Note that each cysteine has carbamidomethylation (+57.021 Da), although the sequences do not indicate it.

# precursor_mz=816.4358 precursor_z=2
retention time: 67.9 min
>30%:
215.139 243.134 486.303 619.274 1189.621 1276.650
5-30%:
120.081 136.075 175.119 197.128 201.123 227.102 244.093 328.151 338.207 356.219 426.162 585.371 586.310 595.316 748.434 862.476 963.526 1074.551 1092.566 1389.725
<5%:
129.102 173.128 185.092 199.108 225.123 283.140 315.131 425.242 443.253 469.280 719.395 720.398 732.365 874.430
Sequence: EILSPETNYVPITR - near certain, 99%
PTMs: none; Calculated monoisotopic mass: 1630.8566 Da; Precursor mass error: +0.3 ppm; Taxon: Solanum lycopersicum; Neutral mass: 1630.857 Da
What each peak is: y1 (175.119) | y4 (486.303) | y5 (585.371) | y6 (748.434) | y7 (862.476) | y8 (963.526) | y9 (1092.566) | y10 (1189.621) | y10²⁺ (595.316) | y11 (1276.650) | y12 (1389.725) | b2 (243.134) | b3 (356.219) | b4 (443.253) | y4-NH3 (469.280) | y9-H2O (1074.551) | y10-H2O²⁺ (586.310) | b2-H2O (225.123) | b3-H2O (338.207) | b4-H2O (425.242) | a2 (215.139) | internal LS-CO (173.128) | internal SP (185.092) | internal VP (197.128) | internal PE-CO (199.108) | internal LS (201.123) | internal PE (227.102) | internal PET (328.151) | imm(Y) (136.075)

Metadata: Species sampled: Solanum lycopersicum. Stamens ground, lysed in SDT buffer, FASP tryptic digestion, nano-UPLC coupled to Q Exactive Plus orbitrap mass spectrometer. The sample: strain: Micro-Tom; material: stamens from 10 mm floral buds. Peptides were generated by digestion with trypsin.